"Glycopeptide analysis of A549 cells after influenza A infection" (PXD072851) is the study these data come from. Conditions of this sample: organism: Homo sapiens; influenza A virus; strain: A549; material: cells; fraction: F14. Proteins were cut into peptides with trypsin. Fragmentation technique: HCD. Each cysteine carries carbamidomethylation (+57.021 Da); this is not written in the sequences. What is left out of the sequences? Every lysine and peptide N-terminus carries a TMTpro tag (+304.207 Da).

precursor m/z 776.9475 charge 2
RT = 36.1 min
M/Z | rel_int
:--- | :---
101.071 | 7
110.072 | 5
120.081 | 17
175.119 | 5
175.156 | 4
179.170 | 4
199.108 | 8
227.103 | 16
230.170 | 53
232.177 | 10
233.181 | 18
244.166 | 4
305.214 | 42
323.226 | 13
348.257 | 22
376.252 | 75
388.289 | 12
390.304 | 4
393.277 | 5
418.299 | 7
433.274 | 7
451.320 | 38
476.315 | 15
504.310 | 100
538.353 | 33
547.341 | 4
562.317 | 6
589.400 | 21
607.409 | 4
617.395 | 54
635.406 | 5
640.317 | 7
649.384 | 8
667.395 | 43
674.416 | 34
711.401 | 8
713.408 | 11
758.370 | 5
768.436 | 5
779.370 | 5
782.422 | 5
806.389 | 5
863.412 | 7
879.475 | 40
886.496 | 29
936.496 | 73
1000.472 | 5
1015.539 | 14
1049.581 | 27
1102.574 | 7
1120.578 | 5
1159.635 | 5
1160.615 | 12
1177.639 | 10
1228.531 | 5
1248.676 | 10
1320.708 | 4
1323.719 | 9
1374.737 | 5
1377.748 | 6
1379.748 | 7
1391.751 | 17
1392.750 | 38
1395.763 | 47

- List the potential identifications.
  AQLGPDESK (prob. 99%)

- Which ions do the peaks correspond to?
  101.07 (Q immonium) | 305.21 (intact tag) | 348.26 (a(1)) | 376.25 (b(1)) | 451.32 (y(1)) | 476.32 (a(2)) | 504.31 (b(2)) | 538.35 (y(2)) | 589.40 (a(3)) | 617.40 (b(3)) | 649.38 (y(3)-18) | 667.40 (y(3)) | 674.42 (b(4)) | 768.44 (prec-17^2) | 782.42 (y(4)) | 879.48 (y(5)) | 886.50 (b(6)) | 936.50 (y(6)) | 1015.54 (b(7)) | 1049.58 (y(7)) | 1102.57 (b(8)) | 1159.64 (y(8)-18) | 1160.62 (y(8)-17) | 1177.64 (y(8))

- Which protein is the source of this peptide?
  Histidine--tRNA ligase, cytoplasmic (HARS1, P12081, Homo sapiens), residues 43 to 51.

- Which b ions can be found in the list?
  b1, b2, b3, b4, b6, b7 and b8.